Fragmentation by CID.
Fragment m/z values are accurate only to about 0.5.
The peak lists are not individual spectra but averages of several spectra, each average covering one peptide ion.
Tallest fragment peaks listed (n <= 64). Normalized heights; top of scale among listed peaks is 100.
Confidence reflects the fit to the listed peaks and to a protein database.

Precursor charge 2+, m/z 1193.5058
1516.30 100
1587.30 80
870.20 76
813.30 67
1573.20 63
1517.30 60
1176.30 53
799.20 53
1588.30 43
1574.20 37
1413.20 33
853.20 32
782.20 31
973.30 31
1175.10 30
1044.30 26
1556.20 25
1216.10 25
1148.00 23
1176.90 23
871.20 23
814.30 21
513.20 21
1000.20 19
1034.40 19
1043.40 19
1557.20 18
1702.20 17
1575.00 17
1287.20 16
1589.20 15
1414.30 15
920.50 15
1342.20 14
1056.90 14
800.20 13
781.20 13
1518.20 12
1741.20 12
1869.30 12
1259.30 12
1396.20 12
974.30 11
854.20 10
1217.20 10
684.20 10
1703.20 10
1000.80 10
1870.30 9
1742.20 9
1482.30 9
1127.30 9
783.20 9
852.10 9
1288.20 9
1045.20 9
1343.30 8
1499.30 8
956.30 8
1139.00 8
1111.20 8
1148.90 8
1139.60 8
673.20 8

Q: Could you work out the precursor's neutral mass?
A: Multiplying (m/z − 1.00728) by 2 gives a neutral mass of 2384.997 Da.

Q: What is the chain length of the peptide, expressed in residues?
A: 21 residues long.

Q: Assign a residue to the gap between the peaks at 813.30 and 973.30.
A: The spacing comes out at 160.00. That corresponds to cysteine (C) with carbamidomethylation, residue mass 160.03.

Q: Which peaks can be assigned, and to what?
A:
| m/z | ion |
|---|---|
| 684.20 | b5 |
| 781.20 | b6-H2O |
| 799.20 | b6 |
| 800.20 | b6 isotope |
| 813.30 | y8 |
| 814.30 | y8 isotope |
| 852.10 | b7-H2O |
| 870.20 | b7 |
| 871.20 | b7 isotope |
| 920.50 | y17++ |
| 956.30 | y9-NH3 |
| 973.30 | y9 |
| 974.30 | y9 isotope |
| 1000.20 | y18++ |
| 1043.40 | b18++ |
| 1044.30 | y10 |
| 1045.20 | y10 isotope |
| 1056.90 | y19++ |
| 1111.20 | b20-H2O++ |
| 1127.30 | b9 |
| 1259.30 | y12 |
| 1516.30 | y14 |
| 1517.30 | y14 isotope |

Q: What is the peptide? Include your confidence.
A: C[Carbamidomethyl]LLC[Carbamidomethyl]HDAPC[Carbamidomethyl]SQAC[Carbamidomethyl]PAQTDPGK - 99%

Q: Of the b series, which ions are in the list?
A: b5, b6, b7, b9 and b18.